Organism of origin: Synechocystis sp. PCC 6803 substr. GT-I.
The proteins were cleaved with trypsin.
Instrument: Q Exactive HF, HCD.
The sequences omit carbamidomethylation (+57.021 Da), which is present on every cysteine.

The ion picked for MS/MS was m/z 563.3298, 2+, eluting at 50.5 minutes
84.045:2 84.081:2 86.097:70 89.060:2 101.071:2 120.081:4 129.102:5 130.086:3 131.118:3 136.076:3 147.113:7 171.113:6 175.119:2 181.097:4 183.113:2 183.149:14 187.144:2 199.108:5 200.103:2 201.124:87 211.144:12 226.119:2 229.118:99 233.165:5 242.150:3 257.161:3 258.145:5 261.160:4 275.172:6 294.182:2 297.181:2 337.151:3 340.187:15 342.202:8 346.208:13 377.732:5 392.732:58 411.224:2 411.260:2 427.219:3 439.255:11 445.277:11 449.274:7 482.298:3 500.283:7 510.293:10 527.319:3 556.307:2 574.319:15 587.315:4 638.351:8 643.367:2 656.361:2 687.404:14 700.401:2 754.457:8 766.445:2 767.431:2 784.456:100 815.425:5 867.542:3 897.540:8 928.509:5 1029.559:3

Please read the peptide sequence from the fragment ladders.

For precursor m/z 563.3298 and charge 2+: neutral mass 1124.645 Da.

For the y series, read from the C-terminus and start from water plus a proton (19.018):
y1 147.113: +128.095 = K
y2 275.172: +128.059 = Q
y3 346.208: +71.036 = A
y4 445.277: +99.069 = V
y5 574.319: +129.042 = E
y6 687.404: +113.085 = L/I
y7 784.456: +97.052 = P
y8 897.540: +113.084 = L/I
The last y ion falls 228.11 short of MH+, which corresponds to a gap that could be D + L/I, or E + V, or M + P

b series | from N-terminus | start H+ (1.007):
b2 229.118: +228.111 = a gap that could be D + L/I, or E + V, or M + P
b3 342.202: +113.084 = L/I
b4 439.255: +97.053 = P

What the steps support is [228.111 Da]LPLEVAQK; they leave the rest open. Any L could be I.

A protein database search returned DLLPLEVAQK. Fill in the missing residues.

- DL: calculated 228.111, observed 228.111
Peptide mass: 1124.644 Da (calculated).

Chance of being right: 99%
Peak identities: 84.045 -> E-H2O immonium; 84.081 -> K-NH3 immonium; 86.097 -> L/I immonium; 101.071 -> Q immonium; 129.102 -> y1-H2O; 130.086 -> y1-NH3; 147.113 -> y1; 171.113 -> int VA; 183.149 -> int LP-CO; 200.103 -> int AQ; 201.124 -> a2; 211.144 -> int LP; 229.118 -> b2; 257.161 -> y2-H2O; 258.145 -> y2-NH3; 275.172 -> y2; 340.187 -> int PLE; 342.202 -> b3; 346.208 -> y3; 392.732 -> y7^2+; 411.260 -> a4; 439.255 -> b4; 445.277 -> y4; 449.274 -> y8^2+; 510.293 -> int PLEVA; 556.307 -> y5-H2O; 574.319 -> y5; 638.351 -> int PLEVAQ; 687.404 -> y6; 766.445 -> y7-H2O; 767.431 -> y7-NH3; 784.456 -> y7; 897.540 -> y8